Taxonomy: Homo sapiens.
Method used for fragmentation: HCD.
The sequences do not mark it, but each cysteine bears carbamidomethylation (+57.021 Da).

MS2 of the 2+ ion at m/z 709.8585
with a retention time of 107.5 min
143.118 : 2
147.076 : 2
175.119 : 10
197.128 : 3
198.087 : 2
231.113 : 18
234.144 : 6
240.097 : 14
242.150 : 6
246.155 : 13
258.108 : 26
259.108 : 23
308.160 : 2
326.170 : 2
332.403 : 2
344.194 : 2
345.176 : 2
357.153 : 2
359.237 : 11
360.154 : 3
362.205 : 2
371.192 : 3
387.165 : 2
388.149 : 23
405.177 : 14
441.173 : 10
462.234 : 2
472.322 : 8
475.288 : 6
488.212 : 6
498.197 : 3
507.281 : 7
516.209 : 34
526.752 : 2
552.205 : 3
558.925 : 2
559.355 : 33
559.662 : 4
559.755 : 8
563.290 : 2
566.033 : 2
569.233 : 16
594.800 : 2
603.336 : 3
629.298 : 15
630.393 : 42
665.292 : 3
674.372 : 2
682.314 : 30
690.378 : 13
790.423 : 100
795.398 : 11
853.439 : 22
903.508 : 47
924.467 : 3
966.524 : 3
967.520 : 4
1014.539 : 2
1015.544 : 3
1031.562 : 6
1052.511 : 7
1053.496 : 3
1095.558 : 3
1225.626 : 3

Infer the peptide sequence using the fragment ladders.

The precursor at m/z 709.8585, charge 2+, has a neutral mass of 1417.702 Da.

y series read C-terminus first; origin at water plus a proton (19.018):
y1 175.119: +156.101 = R
y2 246.155: +71.036 = A
y3 359.237: +113.082 = L/I
y4 472.322: +113.085 = L/I
y5 559.355: +87.033 = S
y6 630.393: +71.038 = A
y7 790.423: +160.030 = C(+57.02)
y8 903.508: +113.085 = L/I
y9 1031.562: +128.054 = Q
How far from the last y ion to MH+? 387.15 = a gap, not read here

b ions read from the N-terminal end; the starting point is a proton (1.007):
b2 259.108: +258.101 = a mass that would fit E + E
b3 388.149: +129.041 = E
b4 516.209: +128.060 = Q
b5 629.298: +113.089 = L/I

Partial sequence: [258.101]EQLCASLLAR. Read L as L or I.

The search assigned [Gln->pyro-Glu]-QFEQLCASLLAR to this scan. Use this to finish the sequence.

[Gln->pyro-Glu]-QF weighs 258.100, for the gap of 258.101.
Total: 1417.702 Da calculated, 1417.702 Da from the precursor.

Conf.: 0.99
Peak identities: y1 = 175.12, y2 = 246.16, y3 = 359.24, y4 = 472.32, y5 = 559.36, y6 = 630.39, y7 = 790.42, y8 = 903.51, y9 = 1031.56, b2 = 259.11, b3 = 388.15, b4 = 516.21, b5 = 629.30, y9-NH3 = 1014.54, y9-H2O++ = 507.28, b4-H2O = 498.20, a2 = 231.11, a3 = 360.15, a4 = 488.21, EQ-H2O internal = 240.10, QL internal = 242.15, EQ internal = 258.11, EQL internal = 371.19, FEQ-H2O internal = 387.17, FEQ internal = 405.18